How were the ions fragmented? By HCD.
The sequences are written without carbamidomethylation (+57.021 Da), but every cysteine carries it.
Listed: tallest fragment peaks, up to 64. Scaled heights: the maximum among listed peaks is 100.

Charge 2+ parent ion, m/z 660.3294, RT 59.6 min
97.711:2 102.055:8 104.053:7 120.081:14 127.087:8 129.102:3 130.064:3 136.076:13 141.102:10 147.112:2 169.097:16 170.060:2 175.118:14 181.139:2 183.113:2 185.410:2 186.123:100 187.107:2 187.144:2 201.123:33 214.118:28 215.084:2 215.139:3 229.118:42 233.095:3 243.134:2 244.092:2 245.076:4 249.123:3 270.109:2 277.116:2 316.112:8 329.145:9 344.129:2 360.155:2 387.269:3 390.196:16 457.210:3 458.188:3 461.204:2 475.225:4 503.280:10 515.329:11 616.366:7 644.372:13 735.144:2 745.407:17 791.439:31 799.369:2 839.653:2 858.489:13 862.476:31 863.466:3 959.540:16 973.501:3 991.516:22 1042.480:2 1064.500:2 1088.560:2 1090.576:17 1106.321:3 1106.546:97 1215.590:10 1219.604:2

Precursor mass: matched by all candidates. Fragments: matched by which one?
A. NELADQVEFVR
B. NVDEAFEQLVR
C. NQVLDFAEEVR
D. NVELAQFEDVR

Candidate B. Matches (b and y ions) = 2 for A, 11 for B, 1 for C and 3 for D.

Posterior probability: 99%
Fragment ions:
E immonium: 102.055
F immonium: 120.081
y(1): 175.118
a(2): 186.123
b(2): 214.118
internal-DE: 245.076
internal-FE-CO: 249.123
internal-FE: 277.116
internal-DEA: 316.112
b(3): 329.145
y(3): 387.269
b(4): 458.188
y(4): 515.329
y(5): 644.372
y(6): 791.439
y(7): 862.476
y(8)-H2O: 973.501
y(8): 991.516
y(9): 1106.546